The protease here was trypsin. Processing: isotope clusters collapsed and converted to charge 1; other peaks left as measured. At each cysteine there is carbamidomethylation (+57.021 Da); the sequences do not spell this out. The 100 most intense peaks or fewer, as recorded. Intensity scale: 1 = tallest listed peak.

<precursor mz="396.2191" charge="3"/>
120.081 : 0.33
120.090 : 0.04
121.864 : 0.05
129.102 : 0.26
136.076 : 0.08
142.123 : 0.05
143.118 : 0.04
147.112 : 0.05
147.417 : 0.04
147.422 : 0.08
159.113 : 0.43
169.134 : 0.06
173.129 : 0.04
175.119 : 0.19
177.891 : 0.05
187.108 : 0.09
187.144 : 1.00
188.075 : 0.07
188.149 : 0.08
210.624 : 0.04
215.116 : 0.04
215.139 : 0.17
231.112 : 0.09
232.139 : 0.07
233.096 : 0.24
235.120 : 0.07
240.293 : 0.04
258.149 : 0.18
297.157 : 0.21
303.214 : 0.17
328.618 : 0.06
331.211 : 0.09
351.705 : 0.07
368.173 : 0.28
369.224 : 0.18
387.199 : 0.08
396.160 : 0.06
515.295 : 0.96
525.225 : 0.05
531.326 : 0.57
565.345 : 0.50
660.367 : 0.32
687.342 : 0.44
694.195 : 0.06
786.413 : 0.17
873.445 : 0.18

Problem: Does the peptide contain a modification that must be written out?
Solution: Yes, report deamidation on N9.

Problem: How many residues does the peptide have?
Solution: 11 residues.

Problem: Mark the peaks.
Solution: y1 (147.112); y2 (303.214); y4 (515.295); y4++ (258.149); y6 (687.342); y7 (786.413); y8 (873.445); b2 (215.139); y1-H2O (129.102); a2 (187.144); a2 isotope (188.149)

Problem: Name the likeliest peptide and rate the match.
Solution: TIVSVGDPN[+0.9840]RK (prob. 99%)

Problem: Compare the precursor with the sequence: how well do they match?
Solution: Taking 396.2191 as the calculated m/z, the error equals +0.1 ppm.

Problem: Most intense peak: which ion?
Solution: The peak at m/z 187.144 comes from a2, that is, the first 2 residues (TI), charge 1+, minus CO.

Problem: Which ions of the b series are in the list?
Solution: b2.